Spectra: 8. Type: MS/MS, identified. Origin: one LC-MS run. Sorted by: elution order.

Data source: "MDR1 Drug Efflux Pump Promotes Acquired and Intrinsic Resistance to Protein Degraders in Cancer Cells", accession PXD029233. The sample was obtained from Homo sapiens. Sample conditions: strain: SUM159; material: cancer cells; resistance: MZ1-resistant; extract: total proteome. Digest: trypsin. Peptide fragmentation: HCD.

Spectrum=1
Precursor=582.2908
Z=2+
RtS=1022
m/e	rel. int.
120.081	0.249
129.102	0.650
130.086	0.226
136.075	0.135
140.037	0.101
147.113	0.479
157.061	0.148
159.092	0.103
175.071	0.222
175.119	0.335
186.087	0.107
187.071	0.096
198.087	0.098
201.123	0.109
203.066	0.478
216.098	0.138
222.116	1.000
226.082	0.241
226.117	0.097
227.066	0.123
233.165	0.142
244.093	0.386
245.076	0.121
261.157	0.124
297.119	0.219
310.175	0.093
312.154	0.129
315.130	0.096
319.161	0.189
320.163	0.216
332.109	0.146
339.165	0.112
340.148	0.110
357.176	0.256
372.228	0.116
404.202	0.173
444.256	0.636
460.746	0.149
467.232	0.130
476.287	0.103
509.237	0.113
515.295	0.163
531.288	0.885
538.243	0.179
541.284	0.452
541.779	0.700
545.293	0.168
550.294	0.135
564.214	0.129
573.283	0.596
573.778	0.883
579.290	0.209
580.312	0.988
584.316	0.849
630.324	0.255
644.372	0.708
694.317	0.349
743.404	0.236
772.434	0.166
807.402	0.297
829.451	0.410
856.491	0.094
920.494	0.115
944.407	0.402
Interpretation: QDILDEM[Oxidation]RK, probability 99%
Modified residues: oxidation on M7 | Calculated mass: 1162.5652 Da
What each peak is: 129.102 is y1-H2O; 130.086 is y1-NH3; 147.113 is y1; 216.098 is a2; 226.082 is b2-H2O; 227.066 is b2-NH3; 244.093 is b2; 339.165 is b3-H2O; 340.148 is b3-NH3; 357.176 is b3; 404.202 is y6^2; 460.746 is y7^2; 509.237 is b8^2; 515.295 is y4-CH4SO; 550.294 is precursor-CH4SO^2; 573.283 is precursor-H2O^2; 573.778 is precursor-NH3^2; 579.290 is y4; 630.324 is y5-CH4SO; 694.317 is y5; 743.404 is y6-CH4SO; 807.402 is y6; 856.491 is y7-CH4SO; 920.494 is y7

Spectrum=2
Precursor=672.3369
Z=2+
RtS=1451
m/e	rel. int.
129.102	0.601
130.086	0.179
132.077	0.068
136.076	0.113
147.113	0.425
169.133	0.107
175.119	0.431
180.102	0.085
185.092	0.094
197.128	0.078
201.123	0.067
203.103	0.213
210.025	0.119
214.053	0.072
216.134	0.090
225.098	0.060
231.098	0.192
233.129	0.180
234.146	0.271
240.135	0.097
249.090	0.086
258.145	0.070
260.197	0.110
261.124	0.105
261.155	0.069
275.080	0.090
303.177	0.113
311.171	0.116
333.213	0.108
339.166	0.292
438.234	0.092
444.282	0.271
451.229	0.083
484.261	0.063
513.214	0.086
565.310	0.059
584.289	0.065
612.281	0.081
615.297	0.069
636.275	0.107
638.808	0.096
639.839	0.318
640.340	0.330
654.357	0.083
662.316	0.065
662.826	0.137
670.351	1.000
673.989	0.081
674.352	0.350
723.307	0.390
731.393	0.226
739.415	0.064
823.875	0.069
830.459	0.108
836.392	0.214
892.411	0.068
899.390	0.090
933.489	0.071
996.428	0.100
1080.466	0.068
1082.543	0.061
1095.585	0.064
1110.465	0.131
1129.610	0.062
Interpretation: LM[Oxidation]DHVGTEPSIK selected as M+1, probability 90%
Modified residues: oxidation on M2 | Calculated mass: 1341.6599 Da
What each peak is: 129.102 is y1-H2O; 130.086 is y1-NH3; 147.113 is y1; 197.128 is b2-CH4SO; 233.129 is a2; 240.135 is int(VGT-H2O); 258.145 is int(VGT); 260.197 is y2; 261.124 is b2; 444.282 is y4; 484.261 is y9^2; 513.214 is b4; 584.289 is a5; 612.281 is b5; 615.297 is y11^2; 639.839 is precursor-CH4SO^2; 640.340 is precursor-CH4SO^2 M+1; 662.826 is precursor-H2O^2; 731.393 is y7; 830.459 is y8; 899.390 is b8; 1082.543 is y10
Looks chimeric with: TENC[Carbamidomethyl]LSSC[Carbamidomethyl]VDR, charge 2, m/z 670.79; its peaks: 175.119 is y1; 231.098 is b2; 636.275 is y5; 723.307 is y6; 836.392 is y7; 996.428 is y8; 1110.465 is y9

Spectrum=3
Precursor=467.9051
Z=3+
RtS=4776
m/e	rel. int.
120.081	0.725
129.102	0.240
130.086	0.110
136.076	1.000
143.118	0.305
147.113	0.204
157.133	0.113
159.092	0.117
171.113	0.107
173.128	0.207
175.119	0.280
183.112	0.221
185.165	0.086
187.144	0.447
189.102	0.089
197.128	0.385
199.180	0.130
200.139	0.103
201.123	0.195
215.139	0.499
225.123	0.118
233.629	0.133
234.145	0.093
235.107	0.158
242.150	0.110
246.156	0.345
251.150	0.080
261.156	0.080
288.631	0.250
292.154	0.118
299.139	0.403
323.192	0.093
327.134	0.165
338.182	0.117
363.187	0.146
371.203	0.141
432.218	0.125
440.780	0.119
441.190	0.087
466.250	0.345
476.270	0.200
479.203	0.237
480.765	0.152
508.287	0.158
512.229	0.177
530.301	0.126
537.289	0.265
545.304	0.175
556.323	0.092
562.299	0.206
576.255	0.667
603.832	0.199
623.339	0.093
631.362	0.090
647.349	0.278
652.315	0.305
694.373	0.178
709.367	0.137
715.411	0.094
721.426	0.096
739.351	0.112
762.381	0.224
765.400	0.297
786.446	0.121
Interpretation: ELSIHFVPGSC[Carbamidomethyl]R, probability 90%
Modified residues: carbamidomethylation on C11 | Calculated mass: 1400.6871 Da
What each peak is: 120.081 is imm(F); 175.119 is y1; 215.139 is a2; 225.123 is b2-H2O; 288.631 is y5^2; 338.182 is int(SIH); 479.203 is y4; 562.299 is b5-H2O; 576.255 is y5; 709.367 is b6-H2O
Looks chimeric with: EIAFLSEK, charge 2, m/z 468.76; its peaks: 147.113 is y1; 363.187 is y3; 476.270 is y4; 623.339 is y5; 694.373 is y6

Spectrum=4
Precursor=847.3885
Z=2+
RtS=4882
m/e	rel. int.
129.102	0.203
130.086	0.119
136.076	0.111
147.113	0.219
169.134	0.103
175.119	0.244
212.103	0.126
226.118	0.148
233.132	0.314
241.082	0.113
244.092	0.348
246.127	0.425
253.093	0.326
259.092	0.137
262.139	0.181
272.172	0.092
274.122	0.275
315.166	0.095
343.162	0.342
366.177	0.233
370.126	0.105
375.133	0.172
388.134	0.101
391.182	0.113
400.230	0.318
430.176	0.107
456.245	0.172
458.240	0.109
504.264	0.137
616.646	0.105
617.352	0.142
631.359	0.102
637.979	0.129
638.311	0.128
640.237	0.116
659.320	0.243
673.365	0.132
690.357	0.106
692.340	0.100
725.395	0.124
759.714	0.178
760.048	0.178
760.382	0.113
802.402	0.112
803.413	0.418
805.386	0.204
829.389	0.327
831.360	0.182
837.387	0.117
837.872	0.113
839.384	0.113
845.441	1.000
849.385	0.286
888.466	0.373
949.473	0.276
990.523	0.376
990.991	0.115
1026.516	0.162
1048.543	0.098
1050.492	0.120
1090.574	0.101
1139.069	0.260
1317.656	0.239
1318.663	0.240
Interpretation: EEEEEVFESSVPQR, probability 90%
Modified residues: none | Calculated mass: 1692.7479 Da
What each peak is: 175.119 is y1; 241.082 is b2-H2O; 259.092 is b2; 370.126 is b3-H2O; 388.134 is b3; 400.230 is y3; 673.365 is y6; 802.402 is y7; 949.473 is y8; 1048.543 is y9

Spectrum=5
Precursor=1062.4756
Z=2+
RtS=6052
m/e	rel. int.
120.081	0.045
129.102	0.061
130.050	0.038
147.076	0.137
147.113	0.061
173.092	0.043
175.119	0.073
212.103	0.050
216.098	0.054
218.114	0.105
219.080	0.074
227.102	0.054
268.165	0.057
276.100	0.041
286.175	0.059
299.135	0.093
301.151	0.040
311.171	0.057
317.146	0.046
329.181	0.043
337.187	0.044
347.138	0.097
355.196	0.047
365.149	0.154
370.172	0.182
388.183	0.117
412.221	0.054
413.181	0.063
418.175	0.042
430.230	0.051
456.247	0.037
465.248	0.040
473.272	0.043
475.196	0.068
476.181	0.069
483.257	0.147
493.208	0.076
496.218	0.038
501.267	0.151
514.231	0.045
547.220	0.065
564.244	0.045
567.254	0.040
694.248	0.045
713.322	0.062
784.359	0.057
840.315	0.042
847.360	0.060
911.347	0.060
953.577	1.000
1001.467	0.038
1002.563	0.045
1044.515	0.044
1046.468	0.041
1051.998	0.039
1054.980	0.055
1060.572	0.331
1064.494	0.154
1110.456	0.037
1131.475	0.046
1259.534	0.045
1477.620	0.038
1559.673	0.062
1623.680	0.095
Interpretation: ISQTAPEWTAQAM[Oxidation]EAQM[Oxidation]AQ, probability 99%
Modified residues: oxidation on M13 and oxidation on M17 | Calculated mass: 2122.9300 Da
What each peak is: 130.050 is y1-NH3; 147.076 is y1; 218.114 is y2; 299.135 is int(SQT-H2O); 301.151 is y3-CH4SO; 311.171 is b3-H2O; 317.146 is int(SQT); 329.181 is b3; 347.138 is y3-H2O; 365.149 is y3; 388.183 is int(SQTA); 412.221 is b4-H2O; 413.181 is int(PEW); 418.175 is int(AQAM[Oxidation]); 430.230 is b4; 473.272 is a5; 475.196 is y4-H2O; 476.181 is y4-NH3; 483.257 is b5-H2O; 493.208 is y4; 501.267 is b5; 514.231 is int(PEWT); 547.220 is y5-NH3; 564.244 is y5; 713.322 is int(PEWTAQ); 840.315 is y7; 847.360 is y8-CH4SO; 1110.456 is y10; 1559.673 is y14-CH4SO; 1623.680 is y14

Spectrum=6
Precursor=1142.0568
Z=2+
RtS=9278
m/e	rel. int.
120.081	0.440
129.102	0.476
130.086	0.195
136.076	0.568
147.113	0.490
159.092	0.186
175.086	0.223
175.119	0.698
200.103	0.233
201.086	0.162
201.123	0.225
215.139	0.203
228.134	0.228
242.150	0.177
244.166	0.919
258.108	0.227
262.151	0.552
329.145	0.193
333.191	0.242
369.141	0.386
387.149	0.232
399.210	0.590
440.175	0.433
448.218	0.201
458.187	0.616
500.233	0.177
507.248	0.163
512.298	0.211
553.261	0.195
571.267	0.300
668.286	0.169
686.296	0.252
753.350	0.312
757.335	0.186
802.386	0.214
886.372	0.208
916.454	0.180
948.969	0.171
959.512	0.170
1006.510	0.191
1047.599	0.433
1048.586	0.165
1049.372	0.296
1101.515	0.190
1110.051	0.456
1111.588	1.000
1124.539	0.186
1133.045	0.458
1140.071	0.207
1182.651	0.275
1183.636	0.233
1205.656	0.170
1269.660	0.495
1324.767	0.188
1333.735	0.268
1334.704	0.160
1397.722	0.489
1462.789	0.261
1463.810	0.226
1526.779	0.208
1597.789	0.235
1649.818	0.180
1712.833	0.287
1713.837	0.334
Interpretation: EAADAIDAEGASAPLM[Oxidation]ELLHSR, probability 99%
Modified residues: oxidation on M16 | Calculated mass: 2282.0849 Da
What each peak is: 175.119 is y1; 201.086 is b2; 258.108 is int(AAD); 262.151 is y2; 329.145 is int(AADA); 369.141 is b4-H2O; 387.149 is b4; 399.210 is y3; 440.175 is b5-H2O; 458.187 is b5; 512.298 is y4; 553.261 is b6-H2O; 571.267 is b6; 668.286 is b7-H2O; 686.296 is b7; 757.335 is b8; 886.372 is b9; 948.969 is y18^2; 1047.599 is y9-CH4SO; 1110.051 is precursor-CH4SO^2; 1111.588 is y9; 1133.045 is precursor-H2O^2; 1205.656 is y11-CH4SO; 1269.660 is y11; 1397.722 is y13; 1526.779 is y14; 1597.789 is y15; 1712.833 is y16; 1713.837 is y16 M+1

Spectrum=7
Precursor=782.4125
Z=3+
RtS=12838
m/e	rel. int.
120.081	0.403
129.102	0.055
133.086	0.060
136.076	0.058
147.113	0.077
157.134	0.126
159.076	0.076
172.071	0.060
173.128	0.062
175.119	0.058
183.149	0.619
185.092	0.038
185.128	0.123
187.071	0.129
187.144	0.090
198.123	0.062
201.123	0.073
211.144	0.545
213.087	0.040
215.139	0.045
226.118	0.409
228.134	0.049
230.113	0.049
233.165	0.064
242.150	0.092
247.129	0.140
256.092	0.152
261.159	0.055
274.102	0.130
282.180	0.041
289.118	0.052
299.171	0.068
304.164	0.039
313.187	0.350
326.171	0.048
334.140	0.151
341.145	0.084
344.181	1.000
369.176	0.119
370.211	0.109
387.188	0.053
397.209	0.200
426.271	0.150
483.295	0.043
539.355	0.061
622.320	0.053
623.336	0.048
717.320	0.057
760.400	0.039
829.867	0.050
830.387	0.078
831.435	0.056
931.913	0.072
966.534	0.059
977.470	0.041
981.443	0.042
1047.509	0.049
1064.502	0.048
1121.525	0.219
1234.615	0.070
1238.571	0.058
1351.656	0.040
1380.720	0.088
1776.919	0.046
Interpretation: ALQLLDEVLHTM[Oxidation]PIADPQPLD, probability 90%
Modified residues: oxidation on M12 | Calculated mass: 2344.1984 Da
What each peak is: 157.134 is a2; 185.128 is b2; 247.129 is y2; 282.180 is int(PIA); 313.187 is b3; 326.171 is y3-H2O; 341.145 is int(DPQ); 344.181 is y3; 397.209 is int(PIAD); 426.271 is b4; 539.355 is b5; 622.320 is int(PIADPQ); 1380.720 is b12; 1776.919 is b16

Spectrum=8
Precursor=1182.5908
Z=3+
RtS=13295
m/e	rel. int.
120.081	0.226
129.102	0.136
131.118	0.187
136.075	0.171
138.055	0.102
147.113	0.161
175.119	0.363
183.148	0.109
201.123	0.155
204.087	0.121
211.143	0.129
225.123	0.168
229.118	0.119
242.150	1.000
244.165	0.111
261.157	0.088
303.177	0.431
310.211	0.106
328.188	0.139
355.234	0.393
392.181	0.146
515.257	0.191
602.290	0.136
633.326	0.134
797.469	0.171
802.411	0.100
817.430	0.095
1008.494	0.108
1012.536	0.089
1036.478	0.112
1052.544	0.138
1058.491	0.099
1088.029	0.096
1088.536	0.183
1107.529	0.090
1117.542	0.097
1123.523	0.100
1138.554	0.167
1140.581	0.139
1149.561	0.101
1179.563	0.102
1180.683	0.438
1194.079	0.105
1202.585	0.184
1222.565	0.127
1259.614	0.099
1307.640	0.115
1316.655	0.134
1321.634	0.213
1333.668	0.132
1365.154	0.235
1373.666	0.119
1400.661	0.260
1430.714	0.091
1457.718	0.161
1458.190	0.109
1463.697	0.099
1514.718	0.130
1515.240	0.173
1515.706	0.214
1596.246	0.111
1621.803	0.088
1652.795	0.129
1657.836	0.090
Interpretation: LQLYDLASGNLLETIDAHDGALWSM[Oxidation]SLSPDQR, probability 90%
Modified residues: oxidation on M25 | Calculated mass: 3544.7144 Da
What each peak is: 136.075 is imm(Y); 175.119 is y1; 201.123 is int(SL); 225.123 is b2-NH3; 229.118 is int(DL); 242.150 is b2; 303.177 is y2; 355.234 is b3; 392.181 is int(LYD); 515.257 is y4; 602.290 is y5; 633.326 is b5; 802.411 is y7; 1036.478 is y9; 1058.491 is y19^2; 1179.563 is y21^2; 1222.565 is y10; 1321.634 is y24^2; 1365.154 is y25^2; 1400.661 is y26^2; 1463.697 is y13; 1514.718 is y28^2; 1596.246 is y29^2; 1652.795 is y30^2